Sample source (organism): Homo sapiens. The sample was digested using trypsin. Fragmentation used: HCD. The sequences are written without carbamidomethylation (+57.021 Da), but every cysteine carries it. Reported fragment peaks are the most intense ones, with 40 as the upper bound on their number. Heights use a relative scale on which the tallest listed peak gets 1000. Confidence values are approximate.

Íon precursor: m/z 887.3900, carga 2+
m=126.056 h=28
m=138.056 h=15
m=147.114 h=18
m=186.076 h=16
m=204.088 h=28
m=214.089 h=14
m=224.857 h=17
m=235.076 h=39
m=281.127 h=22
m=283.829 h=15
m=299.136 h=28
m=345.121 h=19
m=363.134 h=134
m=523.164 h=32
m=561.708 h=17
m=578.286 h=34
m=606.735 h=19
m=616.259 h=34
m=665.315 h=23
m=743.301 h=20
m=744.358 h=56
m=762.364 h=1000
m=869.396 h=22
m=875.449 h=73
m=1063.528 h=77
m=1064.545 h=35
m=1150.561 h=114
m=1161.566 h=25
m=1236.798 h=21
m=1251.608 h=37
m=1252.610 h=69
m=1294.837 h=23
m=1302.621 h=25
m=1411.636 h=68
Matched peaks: y1 +K at 147.114; y6 at 665.315; y7 +P at 762.364; y8 +I at 875.449; y10 +ST at 1063.528; y11 +S at 1150.561; y12 +T at 1251.608; y13 +C at 1411.636; b2 +M(+15.99)S at 235.076; b3 +Q at 363.134; b4 +C at 523.164; y7-H2O at 744.358; b3-CH4SO at 299.136; b3-H2O at 345.121; PSSSQE internal at 616.259
Top hit: M(+15.99)SQCTSSTIPSSSQEK 0.99
Chemical formula: C68H116N20O31S2
Theoretical neutral mass: 1772.7557 Da
Precursor error: +5.5 ppm
Protein match: Nuclear receptor coactivator 3 (NCOA3, Q9Y6Q9)
Measured neutral mass: 1772.765 Da
Order not fixed by the main ion series: M1-S2, S7-T8, S11-E15